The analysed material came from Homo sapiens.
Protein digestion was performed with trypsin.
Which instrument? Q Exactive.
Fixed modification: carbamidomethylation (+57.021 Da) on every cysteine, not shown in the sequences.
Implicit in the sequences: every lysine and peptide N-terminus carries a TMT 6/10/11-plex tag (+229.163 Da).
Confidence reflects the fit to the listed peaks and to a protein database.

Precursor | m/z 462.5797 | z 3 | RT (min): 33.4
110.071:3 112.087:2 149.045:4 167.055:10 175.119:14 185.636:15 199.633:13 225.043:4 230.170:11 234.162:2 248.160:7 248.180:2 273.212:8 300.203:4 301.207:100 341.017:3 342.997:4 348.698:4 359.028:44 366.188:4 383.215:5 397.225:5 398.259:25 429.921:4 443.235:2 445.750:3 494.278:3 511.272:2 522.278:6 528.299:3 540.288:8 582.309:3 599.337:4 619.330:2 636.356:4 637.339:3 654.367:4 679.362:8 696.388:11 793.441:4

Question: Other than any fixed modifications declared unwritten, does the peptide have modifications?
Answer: Yes, list phosphorylation on S9.

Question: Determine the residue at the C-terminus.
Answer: R, that is, arginine.

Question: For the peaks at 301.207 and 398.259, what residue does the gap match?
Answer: A residue mass of 97.053, that of proline (P), matches the observed gap of 97.052.

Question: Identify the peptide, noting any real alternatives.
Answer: APPPPAAGS[Phospho]RR [99%]

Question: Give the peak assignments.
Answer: [(301.207, "b1"), (398.259, "b2"), (175.119, "y1"), (696.388, "y7-H3PO4"), (230.170, "tag ion"), (273.212, "a1"), (397.225, "y8-H3PO4++"), (429.921, "prec-H3PO4+++"), (599.337, "y6-H3PO4"), (793.441, "y8-H3PO4"), (348.698, "y7-H3PO4++"), (528.299, "y5-H3PO4"), (445.750, "y9-H3PO4++"), (494.278, "y10-H3PO4++"), (112.087, "immonium R-NH3")]